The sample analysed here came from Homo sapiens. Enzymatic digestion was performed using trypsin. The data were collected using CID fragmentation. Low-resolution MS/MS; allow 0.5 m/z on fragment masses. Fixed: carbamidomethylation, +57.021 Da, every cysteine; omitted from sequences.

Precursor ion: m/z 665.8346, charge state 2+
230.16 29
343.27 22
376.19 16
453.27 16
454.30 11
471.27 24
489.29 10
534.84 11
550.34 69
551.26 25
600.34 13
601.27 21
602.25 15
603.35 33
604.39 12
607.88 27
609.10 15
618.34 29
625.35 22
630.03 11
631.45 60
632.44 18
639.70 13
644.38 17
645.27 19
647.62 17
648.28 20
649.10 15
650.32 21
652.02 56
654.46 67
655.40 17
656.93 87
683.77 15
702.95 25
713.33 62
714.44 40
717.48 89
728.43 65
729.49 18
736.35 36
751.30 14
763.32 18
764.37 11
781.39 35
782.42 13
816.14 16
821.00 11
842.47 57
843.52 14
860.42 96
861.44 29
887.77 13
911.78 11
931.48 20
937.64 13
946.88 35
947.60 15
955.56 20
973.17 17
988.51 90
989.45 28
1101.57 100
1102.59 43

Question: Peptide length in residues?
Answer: It contains 11 residues.

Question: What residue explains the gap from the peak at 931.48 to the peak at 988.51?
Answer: The interval measures 57.03 and matches glycine (G), residue mass 57.02.

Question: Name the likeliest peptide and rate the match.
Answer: TQLGAFYPFMR 99%

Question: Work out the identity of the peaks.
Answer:
y9+: 1101.57
y6+: 860.42
y8+: 988.51
precursor-H2O++: 656.93
y4+: 550.34
y5+: 713.33
y9+ iso1: 1102.59
b7+: 781.39
b2+: 230.16
b6+: 618.34
y8+ iso1: 989.45
y4+ iso1: 551.26
b5+: 471.27
b3+: 343.27
b6-NH3+: 601.27
y7+: 931.48
b7-H2O+: 763.32
y3+: 453.27
b6-H2O+: 600.34
b7+ iso1: 782.42

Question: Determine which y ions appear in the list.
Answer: y3, y4, y5, y6, y7, y8 and y9.

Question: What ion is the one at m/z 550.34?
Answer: m/z 550.34 is labelled y4+, which refers to the last 4 residues (PFMR), charge 1+.